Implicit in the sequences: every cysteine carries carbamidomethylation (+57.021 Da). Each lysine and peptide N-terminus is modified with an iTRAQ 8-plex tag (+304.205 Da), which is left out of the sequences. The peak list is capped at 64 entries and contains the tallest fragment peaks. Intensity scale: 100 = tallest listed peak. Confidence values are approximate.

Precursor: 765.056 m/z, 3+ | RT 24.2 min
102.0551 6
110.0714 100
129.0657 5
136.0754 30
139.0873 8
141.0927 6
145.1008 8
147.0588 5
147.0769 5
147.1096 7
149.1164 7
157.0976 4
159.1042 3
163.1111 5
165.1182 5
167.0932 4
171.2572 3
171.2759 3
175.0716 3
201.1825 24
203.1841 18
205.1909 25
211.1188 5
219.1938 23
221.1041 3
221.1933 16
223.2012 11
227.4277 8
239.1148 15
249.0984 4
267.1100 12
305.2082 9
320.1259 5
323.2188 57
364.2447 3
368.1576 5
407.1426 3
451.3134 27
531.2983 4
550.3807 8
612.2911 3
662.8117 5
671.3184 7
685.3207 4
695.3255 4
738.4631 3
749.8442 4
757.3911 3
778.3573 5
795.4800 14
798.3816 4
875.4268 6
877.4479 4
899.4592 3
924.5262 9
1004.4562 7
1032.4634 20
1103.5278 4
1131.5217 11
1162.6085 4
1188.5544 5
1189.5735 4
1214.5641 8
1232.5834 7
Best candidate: SSYSCE(+14.02)VTHEGSTVK, 0.80
Measured neutral mass: 2292.146 Da
Marked peaks:
451.3134: y1
550.3807: y2
738.4631: y4
795.4800: y5
924.5262: y6
531.2983: y7²⁺
1032.4634: b6
1131.5217: b7
1232.5834: b8
685.3207: b9²⁺
749.8442: b10²⁺
778.3573: b11²⁺
1214.5641: b8-H2O
364.2447: a1
1004.4562: a6
1103.5278: a7
368.1576: int THE
102.0551: Imm-E
110.0714: Imm-H
136.0754: Imm-Y

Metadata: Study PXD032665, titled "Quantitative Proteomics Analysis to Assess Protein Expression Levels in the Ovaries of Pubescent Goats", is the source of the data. Organism: Capra hircus. Sample conditions: strain: Anhui white goat; material: ovary; itraq mix: prepubertal and pubertal ovaries. Protease used: trypsin. Data acquired on Q Exactive HF.